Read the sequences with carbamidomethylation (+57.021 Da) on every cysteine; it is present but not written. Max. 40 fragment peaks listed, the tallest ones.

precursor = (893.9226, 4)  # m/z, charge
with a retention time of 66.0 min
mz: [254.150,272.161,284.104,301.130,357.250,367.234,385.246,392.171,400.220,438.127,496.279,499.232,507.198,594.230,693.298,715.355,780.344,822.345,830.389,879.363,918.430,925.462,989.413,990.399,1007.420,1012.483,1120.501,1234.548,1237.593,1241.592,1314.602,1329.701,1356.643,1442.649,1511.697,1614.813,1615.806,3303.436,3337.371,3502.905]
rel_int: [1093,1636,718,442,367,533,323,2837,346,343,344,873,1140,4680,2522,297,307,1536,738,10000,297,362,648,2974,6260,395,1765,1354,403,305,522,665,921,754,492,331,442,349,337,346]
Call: LGTLQSDDILCLERPDQPTWNIQGEVSDCGR
Estimated confidence: strong, 90%
Modifications: only the fixed ones
Elemental formula: C149H238N44O54S2
Calculated monoisotopic mass: 3571.6671 Da
Precursor mass error: -1.6 ppm
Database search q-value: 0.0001
From protein: Prolyl endopeptidase (W8GKU3)
Protein positions: 217-247
Observed mass: 3571.661 Da
Order not shown by the fragments: L1-T3, Q5-D7, I9-R14, P15-W20, C29-R31
Fragment ions: 254.150 b3-18; 272.161 b3; 301.130 internal-WN; 357.250 a4; 367.234 b4-18; 385.246 b4; 392.171 y3; 400.220 internal-GTLQ; 496.279 b5-17; 499.232 internal-PTWN; 507.198 y4; 594.230 y5; 693.298 y6; 715.355 b7; 822.345 y7; 830.389 b8; 879.363 y8; 925.462 b9-18; 989.413 y9-18; 990.399 y9-17; 1007.420 y9; 1120.501 y10; 1234.548 y11; 1614.813 b14; 1615.806 b14 M+1

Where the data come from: Organism of origin: Schistosoma mansoni. Recorded for this sample: material: esophageal fragment; time: adult, 45 days after mouse infection. The proteins had been digested by trypsin.